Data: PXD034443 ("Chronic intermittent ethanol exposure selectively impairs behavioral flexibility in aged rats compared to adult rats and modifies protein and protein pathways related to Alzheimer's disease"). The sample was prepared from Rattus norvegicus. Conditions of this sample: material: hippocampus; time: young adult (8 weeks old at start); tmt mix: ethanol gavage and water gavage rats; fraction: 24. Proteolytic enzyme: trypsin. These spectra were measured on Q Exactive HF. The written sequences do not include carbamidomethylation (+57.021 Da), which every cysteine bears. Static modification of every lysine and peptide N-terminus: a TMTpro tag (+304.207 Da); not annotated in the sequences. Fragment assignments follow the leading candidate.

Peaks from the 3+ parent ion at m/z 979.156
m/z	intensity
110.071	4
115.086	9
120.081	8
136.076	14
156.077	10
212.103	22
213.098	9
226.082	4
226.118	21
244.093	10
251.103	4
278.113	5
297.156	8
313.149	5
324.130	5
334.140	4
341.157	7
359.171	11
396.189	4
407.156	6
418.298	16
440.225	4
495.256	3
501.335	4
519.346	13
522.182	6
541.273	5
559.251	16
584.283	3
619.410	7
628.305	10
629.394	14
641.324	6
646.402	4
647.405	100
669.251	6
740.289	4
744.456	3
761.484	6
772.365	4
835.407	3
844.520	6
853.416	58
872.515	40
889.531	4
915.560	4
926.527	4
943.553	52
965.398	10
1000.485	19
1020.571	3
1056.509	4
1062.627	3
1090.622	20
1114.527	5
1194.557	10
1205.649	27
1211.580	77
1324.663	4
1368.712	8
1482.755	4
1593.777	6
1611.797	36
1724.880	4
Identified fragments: 647.405: b3, 1211.580: y11, 853.416: y8, 943.553: b6, 872.515: b5, 1611.797: b11, 1205.649: b8, 212.103: y4-17^2+, 226.118: internal QP, 1090.622: b7, 1000.485: y9, 418.298: b1, 559.251: internal PQAFD, 136.076: imm Y, 629.394: b3-18, 519.346: b2, 359.171: internal PNF, 628.305: y6, 156.077: y1, 244.093: internal NE, 1194.557: y11-17, 213.098: y2, 120.081: imm F, 297.156: internal PQA, 1368.712: b9, 619.410: a3, 341.157: y3, 1593.777: b11-18, 641.324: internal PQSTVQ, 522.182: internal DYNE, 844.520: a5, 407.156: internal YNE, 278.113: internal YN, 1114.527: y10, 541.273: y5, 313.149: internal PQS, 324.130: y3-17, 1324.663: y12, 440.225: y4, 110.071: imm H, 334.140: internal AFD, 226.082: internal NE-18, 926.527: b6-17, 915.560: a6, 1482.755: b10, 1724.880: b12, 501.335: b2-18, 1062.627: a7, 835.407: y8-18, 744.456: b4, 584.283: internal PNFPQ
Best match: LTQPQAFDYNEIPNFPQSTVQGH (very strong)
Formula: C126[13C]7H196N32[15N]2O41
Monoisotopic mass: 2934.4473 Da
Intensity explained: 92%
Backbone bonds with an ion: 21 of 22
Protein match: Purine nucleoside phosphorylase (Pnp, P85973)
Measured neutral mass: 2934.446 Da
Order taken from the database: P16-Q17